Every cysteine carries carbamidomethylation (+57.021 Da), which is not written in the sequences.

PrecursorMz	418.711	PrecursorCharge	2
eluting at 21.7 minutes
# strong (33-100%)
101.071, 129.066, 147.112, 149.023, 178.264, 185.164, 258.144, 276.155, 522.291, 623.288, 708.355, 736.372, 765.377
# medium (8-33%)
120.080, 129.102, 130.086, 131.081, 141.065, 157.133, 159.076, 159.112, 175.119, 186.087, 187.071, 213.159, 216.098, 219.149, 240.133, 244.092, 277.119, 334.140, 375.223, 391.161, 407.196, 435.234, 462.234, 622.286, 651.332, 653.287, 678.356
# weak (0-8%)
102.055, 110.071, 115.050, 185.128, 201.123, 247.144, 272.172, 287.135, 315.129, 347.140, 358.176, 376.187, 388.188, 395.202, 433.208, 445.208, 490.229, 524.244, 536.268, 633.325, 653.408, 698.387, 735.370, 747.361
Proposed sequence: AGGEFVEK
Assignment confidence: almost certain, 99%
Molecular formula: C37H57N9O13
Calculated monoisotopic mass: 835.4076 Da
Intensity explained: 50%
From protein: 3-hydroxyacyl-CoA dehydrogenase (HADH, A0A096NRE4)
Protein positions: 88-95
Marked peaks: 101.071: a2, 102.055: E immonium, 120.080: F immonium, 129.066: b2, 129.102: y1-H2O, 130.086: y1-NH3, 147.112: y1, 186.087: b3, 244.092: internal GGE, 258.144: y2-H2O, 276.155: y2, 287.135: a4, 315.129: b4, 334.140: internal GEF, 358.176: internal EFV-H2O, 375.223: y3, 376.187: internal EFV, 391.161: internal GGEF, 433.208: internal GEFV, 522.291: y4, 633.325: y5-H2O, 651.332: y5, 708.355: y6, 747.361: y7-H2O, 765.377: y7

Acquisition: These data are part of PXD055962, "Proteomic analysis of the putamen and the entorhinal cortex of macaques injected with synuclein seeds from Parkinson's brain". Recorded for this sample: organism: Papio (baboon). Digested with trypsin. Spectra from Orbitrap Fusion Lumos, fragmentation method HCD.